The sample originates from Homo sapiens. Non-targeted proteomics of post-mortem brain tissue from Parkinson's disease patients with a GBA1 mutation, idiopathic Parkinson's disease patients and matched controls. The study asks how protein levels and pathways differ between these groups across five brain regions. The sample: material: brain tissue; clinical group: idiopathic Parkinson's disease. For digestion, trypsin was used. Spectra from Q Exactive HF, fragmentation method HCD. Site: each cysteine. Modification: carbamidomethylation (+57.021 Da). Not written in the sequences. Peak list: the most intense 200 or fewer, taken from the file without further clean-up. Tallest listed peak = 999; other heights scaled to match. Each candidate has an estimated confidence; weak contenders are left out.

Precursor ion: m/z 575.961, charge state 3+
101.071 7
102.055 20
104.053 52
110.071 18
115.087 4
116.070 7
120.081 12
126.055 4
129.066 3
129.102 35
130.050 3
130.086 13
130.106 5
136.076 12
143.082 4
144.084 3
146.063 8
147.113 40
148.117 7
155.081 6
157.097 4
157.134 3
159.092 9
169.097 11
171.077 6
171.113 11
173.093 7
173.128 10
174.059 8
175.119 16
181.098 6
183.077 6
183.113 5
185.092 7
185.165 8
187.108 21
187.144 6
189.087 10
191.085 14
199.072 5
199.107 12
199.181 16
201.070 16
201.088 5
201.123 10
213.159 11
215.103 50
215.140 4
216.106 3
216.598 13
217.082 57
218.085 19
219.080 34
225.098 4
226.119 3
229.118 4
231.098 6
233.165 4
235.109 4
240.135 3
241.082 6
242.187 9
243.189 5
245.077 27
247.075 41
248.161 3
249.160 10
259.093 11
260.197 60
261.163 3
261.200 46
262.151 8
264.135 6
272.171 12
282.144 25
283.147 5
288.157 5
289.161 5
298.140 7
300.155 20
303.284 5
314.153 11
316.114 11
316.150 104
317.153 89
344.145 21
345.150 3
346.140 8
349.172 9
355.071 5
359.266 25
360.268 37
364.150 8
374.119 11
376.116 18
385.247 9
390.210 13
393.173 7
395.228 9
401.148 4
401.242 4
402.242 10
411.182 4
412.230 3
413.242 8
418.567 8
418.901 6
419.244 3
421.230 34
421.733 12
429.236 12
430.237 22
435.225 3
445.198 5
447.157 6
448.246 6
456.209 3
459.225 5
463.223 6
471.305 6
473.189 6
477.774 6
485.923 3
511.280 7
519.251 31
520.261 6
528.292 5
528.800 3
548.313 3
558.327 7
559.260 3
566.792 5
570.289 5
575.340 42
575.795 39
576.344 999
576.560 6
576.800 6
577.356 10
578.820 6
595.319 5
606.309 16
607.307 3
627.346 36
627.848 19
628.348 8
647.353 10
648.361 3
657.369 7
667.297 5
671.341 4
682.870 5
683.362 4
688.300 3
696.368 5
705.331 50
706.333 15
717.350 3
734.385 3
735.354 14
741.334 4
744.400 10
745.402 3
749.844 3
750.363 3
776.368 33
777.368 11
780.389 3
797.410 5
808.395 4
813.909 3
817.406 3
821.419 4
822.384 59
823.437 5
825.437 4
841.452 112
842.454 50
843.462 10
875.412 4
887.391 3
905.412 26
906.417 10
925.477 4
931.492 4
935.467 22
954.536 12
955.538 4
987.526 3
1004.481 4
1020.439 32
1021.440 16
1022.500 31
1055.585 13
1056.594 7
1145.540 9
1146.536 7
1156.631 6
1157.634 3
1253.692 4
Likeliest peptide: VDEEPTTLPSGEAKPR (99%)
Mods: none
Backbone bonds with an ion: 13 of 15
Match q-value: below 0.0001
Fragment assignments: [(841.452, "y8"), (316.150, "a3"), (215.103, "b2"), (842.454, "y8 M+1"), (627.346, "y12++"), (421.230, "y8++"), (282.144, "PTT-H2O internal"), (344.145, "b3"), (187.108, "a2"), (300.155, "PTT internal"), (102.055, "imm. E"), (627.848, "y12++ M+1"), (175.119, "y1"), (1055.585, "y10"), (272.171, "y2"), (421.733, "y8++ M+1"), (954.536, "y9"), (374.119, "DEE internal"), (843.462, "y8 M+2"), (744.400, "y7"), (628.348, "y12++ M+2"), (413.242, "PTTL internal"), (657.369, "y6"), (1056.594, "y10 M+1"), (477.774, "y9++"), (471.305, "y4"), (578.820, "y11++"), (1156.631, "y11"), (473.189, "b4"), (283.147, "PTT-H2O internal M+1"), (570.289, "precursor-NH3+++"), (823.437, "y8-H2O"), (528.292, "y10++"), (955.538, "y9 M+1"), (1253.692, "y12"), (745.402, "y7 M+1"), (345.150, "b3 M+1"), (1157.634, "y11 M+1"), (216.106, "b2 M+1"), (813.909, "y15++")]
Probably mixed in: MDEAWEQSR, 2+, precursor 576.24. Ions: b2 247.075, y2 262.151, b3 376.116, y3 390.210, b4 447.157, y4 519.251, y5 705.331, y6 776.368, y7 905.412, y8 1020.439